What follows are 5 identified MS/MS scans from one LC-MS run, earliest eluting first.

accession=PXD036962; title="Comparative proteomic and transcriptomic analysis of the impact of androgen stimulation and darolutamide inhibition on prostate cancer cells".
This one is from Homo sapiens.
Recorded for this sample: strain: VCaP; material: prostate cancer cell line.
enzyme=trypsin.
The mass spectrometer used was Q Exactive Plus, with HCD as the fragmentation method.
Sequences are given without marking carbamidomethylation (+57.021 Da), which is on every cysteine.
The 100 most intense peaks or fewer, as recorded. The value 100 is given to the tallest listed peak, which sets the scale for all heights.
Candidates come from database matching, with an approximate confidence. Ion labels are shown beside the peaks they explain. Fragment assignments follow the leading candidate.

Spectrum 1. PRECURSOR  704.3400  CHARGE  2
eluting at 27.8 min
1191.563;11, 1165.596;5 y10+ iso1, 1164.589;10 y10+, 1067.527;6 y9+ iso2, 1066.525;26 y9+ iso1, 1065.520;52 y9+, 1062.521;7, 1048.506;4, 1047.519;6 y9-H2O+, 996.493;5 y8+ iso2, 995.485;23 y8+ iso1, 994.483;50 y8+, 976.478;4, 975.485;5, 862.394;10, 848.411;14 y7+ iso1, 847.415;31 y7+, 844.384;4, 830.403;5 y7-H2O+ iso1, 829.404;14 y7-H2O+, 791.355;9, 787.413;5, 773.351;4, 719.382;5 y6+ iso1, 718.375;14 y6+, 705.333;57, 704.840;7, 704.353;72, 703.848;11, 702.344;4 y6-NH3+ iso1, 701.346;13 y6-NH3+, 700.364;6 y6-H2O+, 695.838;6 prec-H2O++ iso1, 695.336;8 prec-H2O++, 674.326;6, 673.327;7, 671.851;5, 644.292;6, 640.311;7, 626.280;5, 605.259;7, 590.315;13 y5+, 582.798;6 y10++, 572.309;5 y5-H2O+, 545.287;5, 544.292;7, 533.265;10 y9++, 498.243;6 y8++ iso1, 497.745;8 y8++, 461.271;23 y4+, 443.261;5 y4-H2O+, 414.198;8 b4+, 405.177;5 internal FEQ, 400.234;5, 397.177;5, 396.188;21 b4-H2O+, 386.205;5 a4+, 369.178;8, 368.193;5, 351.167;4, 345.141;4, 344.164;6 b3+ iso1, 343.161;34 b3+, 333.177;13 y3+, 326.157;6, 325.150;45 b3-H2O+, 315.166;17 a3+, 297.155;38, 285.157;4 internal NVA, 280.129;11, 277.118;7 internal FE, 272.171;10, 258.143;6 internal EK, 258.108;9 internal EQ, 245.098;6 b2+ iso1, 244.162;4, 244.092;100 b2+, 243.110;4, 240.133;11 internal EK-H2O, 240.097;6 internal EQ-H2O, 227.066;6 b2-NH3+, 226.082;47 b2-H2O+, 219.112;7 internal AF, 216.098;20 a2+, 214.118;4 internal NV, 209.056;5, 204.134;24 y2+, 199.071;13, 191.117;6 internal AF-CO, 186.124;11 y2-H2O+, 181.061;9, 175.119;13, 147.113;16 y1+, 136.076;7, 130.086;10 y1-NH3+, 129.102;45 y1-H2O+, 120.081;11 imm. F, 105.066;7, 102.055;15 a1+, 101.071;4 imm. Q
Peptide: ENVAFEQEKEGK
Est. probability: 0.99
Precursor error: -1.7 ppm; Backbone bonds with an ion: 10 of 11; Taxon: Homo sapiens

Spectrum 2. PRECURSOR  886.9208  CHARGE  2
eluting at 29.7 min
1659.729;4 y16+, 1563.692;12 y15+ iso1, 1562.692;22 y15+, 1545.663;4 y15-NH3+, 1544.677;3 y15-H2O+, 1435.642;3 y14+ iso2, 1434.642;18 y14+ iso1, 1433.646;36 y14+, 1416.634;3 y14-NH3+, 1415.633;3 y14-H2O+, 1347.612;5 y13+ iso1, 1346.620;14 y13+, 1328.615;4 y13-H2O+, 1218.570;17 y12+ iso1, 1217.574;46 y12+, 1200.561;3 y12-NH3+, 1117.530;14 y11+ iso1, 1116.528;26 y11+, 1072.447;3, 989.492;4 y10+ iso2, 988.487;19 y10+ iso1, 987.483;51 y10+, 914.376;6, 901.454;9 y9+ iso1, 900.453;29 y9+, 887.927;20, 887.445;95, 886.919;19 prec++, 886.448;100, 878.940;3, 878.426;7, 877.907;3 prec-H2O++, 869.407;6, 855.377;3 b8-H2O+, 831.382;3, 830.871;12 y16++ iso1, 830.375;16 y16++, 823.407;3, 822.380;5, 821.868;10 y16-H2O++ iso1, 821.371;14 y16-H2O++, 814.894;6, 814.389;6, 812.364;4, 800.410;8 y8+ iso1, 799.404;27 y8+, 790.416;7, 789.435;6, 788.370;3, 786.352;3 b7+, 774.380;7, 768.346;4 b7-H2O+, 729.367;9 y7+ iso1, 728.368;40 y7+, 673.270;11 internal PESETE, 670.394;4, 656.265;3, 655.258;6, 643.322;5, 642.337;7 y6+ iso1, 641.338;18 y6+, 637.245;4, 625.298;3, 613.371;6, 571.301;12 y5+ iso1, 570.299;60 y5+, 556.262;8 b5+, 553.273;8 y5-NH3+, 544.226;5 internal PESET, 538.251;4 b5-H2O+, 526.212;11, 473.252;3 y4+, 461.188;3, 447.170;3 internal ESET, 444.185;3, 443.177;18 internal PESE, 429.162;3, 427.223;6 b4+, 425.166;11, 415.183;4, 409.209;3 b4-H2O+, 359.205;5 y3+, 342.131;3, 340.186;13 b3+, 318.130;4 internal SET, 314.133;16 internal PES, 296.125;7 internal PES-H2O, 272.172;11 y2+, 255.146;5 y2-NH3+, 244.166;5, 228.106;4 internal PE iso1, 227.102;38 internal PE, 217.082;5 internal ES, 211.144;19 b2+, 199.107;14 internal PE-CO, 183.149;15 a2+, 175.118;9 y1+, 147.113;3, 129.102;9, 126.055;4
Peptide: IPESETESTASAPNSPR
Est. probability: 0.99
Precursor error: +2.6 ppm; Backbone bonds with an ion: 16 of 16; Taxon: Homo sapiens

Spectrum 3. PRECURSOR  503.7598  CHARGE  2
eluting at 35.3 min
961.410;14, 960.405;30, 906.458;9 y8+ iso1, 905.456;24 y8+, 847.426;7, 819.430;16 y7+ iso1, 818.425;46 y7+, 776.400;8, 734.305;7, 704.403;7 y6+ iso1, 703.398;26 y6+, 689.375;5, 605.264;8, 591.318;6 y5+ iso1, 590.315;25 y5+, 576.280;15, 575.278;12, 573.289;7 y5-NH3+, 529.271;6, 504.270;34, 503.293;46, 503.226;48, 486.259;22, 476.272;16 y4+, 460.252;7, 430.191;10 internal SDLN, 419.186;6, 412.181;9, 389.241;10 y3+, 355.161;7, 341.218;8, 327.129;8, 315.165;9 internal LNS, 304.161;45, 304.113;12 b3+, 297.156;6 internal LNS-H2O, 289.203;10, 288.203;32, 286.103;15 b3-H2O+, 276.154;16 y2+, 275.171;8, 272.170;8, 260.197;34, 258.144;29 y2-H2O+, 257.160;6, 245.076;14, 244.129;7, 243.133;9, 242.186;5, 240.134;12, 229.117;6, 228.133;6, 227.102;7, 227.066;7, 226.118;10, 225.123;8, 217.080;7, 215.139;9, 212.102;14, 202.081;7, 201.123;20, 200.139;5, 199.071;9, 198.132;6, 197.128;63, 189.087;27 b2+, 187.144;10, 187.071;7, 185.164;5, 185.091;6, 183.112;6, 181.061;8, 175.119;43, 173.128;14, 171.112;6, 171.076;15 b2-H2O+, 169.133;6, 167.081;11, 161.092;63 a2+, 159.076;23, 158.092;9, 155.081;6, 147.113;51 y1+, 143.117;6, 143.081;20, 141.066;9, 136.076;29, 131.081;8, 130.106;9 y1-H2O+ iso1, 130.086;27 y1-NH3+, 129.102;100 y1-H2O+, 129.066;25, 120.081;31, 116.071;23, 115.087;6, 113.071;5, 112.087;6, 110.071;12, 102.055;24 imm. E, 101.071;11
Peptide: TSDLNSLEK
Est. probability: 0.90
Precursor error: +7.1 ppm; Backbone bonds with an ion: 8 of 8; Taxon: Homo sapiens

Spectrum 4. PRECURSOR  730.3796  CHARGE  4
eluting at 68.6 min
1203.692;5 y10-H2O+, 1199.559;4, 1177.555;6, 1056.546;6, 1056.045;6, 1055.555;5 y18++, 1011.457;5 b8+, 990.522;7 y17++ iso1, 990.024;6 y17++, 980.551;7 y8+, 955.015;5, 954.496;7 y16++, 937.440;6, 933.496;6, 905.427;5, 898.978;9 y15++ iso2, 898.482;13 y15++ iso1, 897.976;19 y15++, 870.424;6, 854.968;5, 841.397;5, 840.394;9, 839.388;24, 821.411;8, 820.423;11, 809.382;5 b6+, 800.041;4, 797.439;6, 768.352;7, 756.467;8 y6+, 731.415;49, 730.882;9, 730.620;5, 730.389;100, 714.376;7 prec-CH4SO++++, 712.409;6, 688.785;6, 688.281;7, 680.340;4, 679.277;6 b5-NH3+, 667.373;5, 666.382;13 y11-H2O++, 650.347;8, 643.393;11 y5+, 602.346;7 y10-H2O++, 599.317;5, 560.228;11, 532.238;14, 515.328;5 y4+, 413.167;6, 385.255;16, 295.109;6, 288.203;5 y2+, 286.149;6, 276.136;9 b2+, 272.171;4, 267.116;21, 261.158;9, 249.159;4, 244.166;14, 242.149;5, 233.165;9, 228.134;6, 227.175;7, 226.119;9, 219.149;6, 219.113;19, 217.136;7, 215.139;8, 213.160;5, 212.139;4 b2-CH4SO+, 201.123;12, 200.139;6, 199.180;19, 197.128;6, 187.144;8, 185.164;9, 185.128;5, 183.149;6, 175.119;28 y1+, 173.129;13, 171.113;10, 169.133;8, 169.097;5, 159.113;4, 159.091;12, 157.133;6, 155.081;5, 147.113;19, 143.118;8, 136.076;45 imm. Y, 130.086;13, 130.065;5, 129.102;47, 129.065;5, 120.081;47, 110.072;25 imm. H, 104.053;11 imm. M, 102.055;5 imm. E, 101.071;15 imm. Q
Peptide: M[Oxidation]KEQYLMAISDKDQQLSHLQNLIR
Est. probability: 0.90
Precursor error: +3.5 ppm; Backbone bonds with an ion: 11 of 23; Taxon: Homo sapiens

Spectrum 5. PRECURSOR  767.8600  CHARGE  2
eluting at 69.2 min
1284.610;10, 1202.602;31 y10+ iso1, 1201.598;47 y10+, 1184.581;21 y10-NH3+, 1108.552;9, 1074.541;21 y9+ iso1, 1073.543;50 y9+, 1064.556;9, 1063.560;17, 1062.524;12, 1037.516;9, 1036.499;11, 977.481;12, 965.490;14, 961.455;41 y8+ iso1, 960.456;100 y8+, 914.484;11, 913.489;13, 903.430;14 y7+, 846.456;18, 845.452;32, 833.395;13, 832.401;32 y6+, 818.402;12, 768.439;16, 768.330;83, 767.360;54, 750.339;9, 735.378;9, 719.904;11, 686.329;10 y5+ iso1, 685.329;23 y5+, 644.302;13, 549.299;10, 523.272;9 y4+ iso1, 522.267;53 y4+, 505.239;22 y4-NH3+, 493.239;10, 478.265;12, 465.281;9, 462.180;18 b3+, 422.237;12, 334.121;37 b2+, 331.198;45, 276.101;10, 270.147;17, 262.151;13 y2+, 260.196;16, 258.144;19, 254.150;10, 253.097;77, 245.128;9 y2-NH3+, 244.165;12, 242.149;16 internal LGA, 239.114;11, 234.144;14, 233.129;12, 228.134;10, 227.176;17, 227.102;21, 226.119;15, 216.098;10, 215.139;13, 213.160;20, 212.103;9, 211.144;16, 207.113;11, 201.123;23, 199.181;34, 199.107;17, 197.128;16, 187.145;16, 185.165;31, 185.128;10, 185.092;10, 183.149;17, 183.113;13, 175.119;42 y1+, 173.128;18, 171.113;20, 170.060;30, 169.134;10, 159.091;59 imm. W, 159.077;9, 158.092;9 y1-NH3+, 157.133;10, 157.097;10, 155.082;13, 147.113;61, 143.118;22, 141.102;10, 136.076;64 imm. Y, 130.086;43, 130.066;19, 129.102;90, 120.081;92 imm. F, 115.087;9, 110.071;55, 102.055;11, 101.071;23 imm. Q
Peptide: WM[Oxidation]QLGAFYPYSR
Est. probability: 0.99
Precursor error: -1.3 ppm; Backbone bonds with an ion: 9 of 11; Taxon: Homo sapiens